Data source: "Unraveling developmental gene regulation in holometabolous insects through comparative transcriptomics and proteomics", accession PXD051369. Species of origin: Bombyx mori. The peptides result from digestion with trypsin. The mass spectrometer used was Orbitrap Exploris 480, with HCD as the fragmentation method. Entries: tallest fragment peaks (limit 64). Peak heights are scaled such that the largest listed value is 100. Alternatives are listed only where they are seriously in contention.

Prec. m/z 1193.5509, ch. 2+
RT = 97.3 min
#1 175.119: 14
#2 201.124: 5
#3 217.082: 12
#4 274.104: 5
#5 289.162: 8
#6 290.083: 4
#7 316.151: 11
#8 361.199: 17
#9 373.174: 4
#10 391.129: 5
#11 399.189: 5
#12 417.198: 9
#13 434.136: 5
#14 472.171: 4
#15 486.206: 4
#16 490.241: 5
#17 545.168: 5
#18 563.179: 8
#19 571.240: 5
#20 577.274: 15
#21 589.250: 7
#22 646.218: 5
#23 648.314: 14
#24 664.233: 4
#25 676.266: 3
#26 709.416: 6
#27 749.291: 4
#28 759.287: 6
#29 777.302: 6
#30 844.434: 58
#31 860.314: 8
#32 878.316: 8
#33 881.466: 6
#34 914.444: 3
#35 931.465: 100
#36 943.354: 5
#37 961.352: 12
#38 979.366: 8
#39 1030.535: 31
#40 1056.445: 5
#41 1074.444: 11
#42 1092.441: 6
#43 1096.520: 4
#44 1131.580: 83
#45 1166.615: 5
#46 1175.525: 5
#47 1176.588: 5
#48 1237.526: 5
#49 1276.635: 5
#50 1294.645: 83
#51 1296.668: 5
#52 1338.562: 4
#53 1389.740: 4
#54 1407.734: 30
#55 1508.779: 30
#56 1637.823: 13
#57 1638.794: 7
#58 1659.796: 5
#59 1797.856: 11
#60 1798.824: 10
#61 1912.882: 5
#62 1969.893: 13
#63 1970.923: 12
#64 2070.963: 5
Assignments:
m/z 175.119: y1
m/z 361.199: y2
m/z 490.241: y3
m/z 577.274: y4
m/z 648.314: y5
m/z 844.434: y7
m/z 931.465: y8
m/z 1030.535: y9
m/z 1131.580: y10
m/z 1294.645: y11
m/z 1407.734: y12
m/z 1508.779: y13
m/z 1637.823: y14
m/z 1797.856: y15
m/z 1912.882: y16
m/z 1969.893: y17
m/z 2070.963: y18
m/z 217.082: b2
m/z 316.151: b3
m/z 417.198: b4
m/z 589.250: b6
m/z 878.316: b8
m/z 979.366: b9
m/z 1092.441: b10
m/z 914.444: y8-NH3
m/z 1276.635: y11-H2O
m/z 399.189: b4-H2O
m/z 571.240: b6-H2O
m/z 860.314: b8-H2O
m/z 961.352: b9-H2O
m/z 1074.444: b10-H2O
m/z 1338.562: b12-H2O
m/z 201.124: int VT
m/z 274.104: int TGD
m/z 290.083: int C[+57.0215]E
m/z 373.174: int DVTG
m/z 391.129: int C[+57.0215]ET
m/z 434.136: int TGDC[+57.0215]
Top candidate: TDVTGDC[+57.0215]ETLYTVSPVASEWR
How sure: near certain, 99%
Mods: carbamidomethylation on C7
Chemical formula: C102H156N26O38S
Calculated monoisotopic mass: 2385.0795 Da
Matched intensity: 82%
Bond coverage: 18 of 20
Observed mass: 2385.087 Da